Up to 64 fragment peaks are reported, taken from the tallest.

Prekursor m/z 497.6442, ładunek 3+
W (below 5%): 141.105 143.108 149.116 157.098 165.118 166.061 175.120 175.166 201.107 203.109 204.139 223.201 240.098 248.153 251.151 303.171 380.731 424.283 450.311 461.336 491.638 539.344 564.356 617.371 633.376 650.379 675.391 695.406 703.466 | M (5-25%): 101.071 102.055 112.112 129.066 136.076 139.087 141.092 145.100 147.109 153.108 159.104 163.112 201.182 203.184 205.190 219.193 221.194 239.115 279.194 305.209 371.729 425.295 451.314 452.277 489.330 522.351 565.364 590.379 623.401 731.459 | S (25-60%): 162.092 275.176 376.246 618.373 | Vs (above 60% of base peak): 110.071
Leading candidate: [+304.2054]-ALEIHTAK[+304.2054], 99%
Modified residues: an iTRAQ 8-plex tag on the N-terminus and an iTRAQ 8-plex tag on K8 | Chemical formula: C53[13C]14H115N17[15N]2O18 | Monoisotopic mass: 1489.9078 Da | Precursor mass error: +2.0 ppm | Intensity explained: 46% | Bonds covered: 7 of 7 | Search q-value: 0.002 | Protein's organism: Capra hircus | Measured neutral mass: 1489.911 Da | Residues whose order the peaks leave open: none
Peaks accounted for:
ion	m/z
y1	451.31
y2	522.35
y3	623.40
y4++	380.73
b1	376.25
b2	489.33
b3	618.37
b4	731.46
y4-H2O++	371.73
a2	461.34
a3	590.38
parent-H2O+++	491.64
immonium E	102.06
immonium H	110.07
cleaved tag	305.21

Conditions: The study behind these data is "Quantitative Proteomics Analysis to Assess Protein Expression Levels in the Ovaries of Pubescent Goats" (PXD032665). This one is from Capra hircus. Sample conditions: strain: Anhui white goat; material: ovary; itraq mix: prepubertal and pubertal ovaries. The protein sample was treated with trypsin for digestion. Data were collected on Q Exactive HF.